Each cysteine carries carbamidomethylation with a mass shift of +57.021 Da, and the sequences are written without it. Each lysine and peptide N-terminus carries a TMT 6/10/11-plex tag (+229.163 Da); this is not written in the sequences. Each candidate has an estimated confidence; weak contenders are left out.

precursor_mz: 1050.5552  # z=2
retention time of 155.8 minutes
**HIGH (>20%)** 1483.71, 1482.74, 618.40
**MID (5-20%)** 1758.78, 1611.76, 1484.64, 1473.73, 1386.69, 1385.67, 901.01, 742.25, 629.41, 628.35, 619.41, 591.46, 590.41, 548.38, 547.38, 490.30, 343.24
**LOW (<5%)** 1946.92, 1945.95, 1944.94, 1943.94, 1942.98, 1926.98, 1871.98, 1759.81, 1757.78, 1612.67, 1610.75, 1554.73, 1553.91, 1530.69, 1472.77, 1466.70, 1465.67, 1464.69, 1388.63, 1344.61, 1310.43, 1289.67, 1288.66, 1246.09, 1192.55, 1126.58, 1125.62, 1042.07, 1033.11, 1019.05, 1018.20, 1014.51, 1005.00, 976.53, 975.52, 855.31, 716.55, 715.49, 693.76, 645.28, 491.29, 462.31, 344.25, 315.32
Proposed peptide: IFGAPPPSESMEGPSLVR (confidence 0.90)
Calculated monoisotopic mass: 2099.0924 Da
Bonds covered: 8 of 17
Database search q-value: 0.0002
Protein: Activator of basal transcription 1 (ABT1, Q9ULW3)
Location: 253-270
Species: Homo sapiens
Order taken from the database: P7-E9, S10-E12, G13-R18
Ions assigned: 1482.74: y14+, 618.40: b4+, 547.38: b3+, 619.41: b4+ M+1, 590.41: a4+, 628.35: y6+, 742.25: y14++, 548.38: b3+ M+1, 490.30: b2+, 343.24: b1+, 1385.67: y13+, 1288.66: y12+, 975.52: y9+, 1472.77: b12+, 1465.67: y14-NH3+, 1610.75: y16+, 1757.78: y17+, 315.32: a1+, 491.29: b2+ M+1, 715.49: b5+, 1125.62: b9+, 1466.70: y14-NH3+ M+1, 462.31: a2+, 1464.69: y14-H2O+

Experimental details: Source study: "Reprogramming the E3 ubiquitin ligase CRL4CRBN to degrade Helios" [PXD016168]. The biological material was derived from Homo sapiens. Sample conditions: run type: fraction series; strain: Jurkat; material: cells; health: T-cell acute lymphoblastic leukemia cell line; time: 4 hours; tmt channels: vehicle (DMSO) x3, ALV1 1 µM, ALV2 1 µM; fraction: 7. Proteins were digested with trypsin. Recorded with CID fragmentation (instrument: Orbitrap Fusion Lumos). The fragment scans are low resolution (about ±0.5 m/z).